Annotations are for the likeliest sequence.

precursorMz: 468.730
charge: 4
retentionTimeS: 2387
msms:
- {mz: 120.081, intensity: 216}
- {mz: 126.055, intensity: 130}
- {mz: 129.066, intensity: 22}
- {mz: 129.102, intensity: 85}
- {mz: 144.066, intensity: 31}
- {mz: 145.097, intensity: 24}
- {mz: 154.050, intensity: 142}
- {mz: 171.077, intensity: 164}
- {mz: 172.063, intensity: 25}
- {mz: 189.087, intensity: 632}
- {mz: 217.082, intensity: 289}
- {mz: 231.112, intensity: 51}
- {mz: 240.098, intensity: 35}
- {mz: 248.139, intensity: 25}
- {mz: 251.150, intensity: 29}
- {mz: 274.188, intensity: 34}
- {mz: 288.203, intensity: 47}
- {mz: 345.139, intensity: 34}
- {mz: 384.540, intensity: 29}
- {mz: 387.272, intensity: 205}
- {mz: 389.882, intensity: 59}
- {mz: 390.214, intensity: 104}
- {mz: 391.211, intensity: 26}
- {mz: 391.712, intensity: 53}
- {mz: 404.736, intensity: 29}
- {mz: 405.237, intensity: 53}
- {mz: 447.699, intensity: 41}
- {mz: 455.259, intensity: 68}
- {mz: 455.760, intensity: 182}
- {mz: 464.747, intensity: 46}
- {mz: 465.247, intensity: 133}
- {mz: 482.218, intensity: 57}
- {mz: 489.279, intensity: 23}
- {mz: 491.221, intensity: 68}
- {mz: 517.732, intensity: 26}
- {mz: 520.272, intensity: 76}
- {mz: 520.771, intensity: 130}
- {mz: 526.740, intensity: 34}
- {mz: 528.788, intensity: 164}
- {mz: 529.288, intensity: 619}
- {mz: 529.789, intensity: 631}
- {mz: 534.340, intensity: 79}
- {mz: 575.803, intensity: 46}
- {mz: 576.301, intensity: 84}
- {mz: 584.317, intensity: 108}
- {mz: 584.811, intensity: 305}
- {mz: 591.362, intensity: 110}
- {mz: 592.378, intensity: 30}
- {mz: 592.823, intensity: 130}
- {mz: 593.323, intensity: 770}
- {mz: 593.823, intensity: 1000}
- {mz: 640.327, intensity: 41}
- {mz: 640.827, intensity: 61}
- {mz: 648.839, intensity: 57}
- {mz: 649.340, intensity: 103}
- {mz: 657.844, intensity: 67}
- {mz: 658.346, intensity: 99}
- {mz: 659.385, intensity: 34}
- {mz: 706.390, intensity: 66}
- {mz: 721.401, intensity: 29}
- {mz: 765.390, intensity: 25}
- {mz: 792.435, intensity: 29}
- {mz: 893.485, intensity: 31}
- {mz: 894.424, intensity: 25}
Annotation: y2+ +RL (288.20), y3+ +V (387.27), y4+ +F (534.34), y5+ +G (591.36), y6+ +D (706.39), b10++ (491.22), b11++ +A (526.74), b10-H2O++ (482.22), b11-H2O++ (517.73), imm. F (120.08)
Peptide: KHSGPNSADSANDGFVRL
Estimated confidence: 0.90
Elemental formula: C78H122N26O28 | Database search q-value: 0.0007 | Taxon: Homo sapiens | Precursor neutral mass: 1870.891 Da

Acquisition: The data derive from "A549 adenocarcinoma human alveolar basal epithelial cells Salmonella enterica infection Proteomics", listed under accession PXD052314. The study covers Escherichia coli and Homo sapiens. The study asks whether proteasome-derived peptides act as antimicrobial defense peptides and how proteasome composition changes during bacterial infection. A549 lung epithelial cells were infected with Salmonella enterica for 1 or 4 hours in triplicate and analysed by whole-cell shotgun proteomics, peptidomics of proteasome-derived peptides (MAPP) and proteasome pull-down proteomics. Conditions of this sample: strain: A549; material: cells. Measurement was carried out with no protease digestion. Mass spectrometer Orbitrap Exploris 480, fragmentation HCD.